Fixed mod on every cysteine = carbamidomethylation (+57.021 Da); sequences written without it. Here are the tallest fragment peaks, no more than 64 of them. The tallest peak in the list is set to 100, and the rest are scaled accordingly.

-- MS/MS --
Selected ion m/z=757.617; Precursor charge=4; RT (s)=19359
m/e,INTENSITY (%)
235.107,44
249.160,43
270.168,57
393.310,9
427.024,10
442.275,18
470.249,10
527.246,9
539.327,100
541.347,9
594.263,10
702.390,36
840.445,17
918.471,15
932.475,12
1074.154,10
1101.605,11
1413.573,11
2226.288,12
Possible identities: {"SGDATIATLTPSKPMCVESYSEYPPLGR": 0.60}
Marked peaks: 270.17: y5^2, 442.28: y4, 527.25: b6-H2O, 539.33: y5, 702.39: y6, 918.47: y8

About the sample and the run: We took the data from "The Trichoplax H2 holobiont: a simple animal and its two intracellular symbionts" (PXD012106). Sample organism: Trichoplax sp. H2. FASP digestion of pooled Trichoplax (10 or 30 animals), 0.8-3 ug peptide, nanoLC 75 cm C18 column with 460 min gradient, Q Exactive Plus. The sample: material: whole animals. Digestion of the proteins employed trypsin. Fragmentation was carried out by HCD.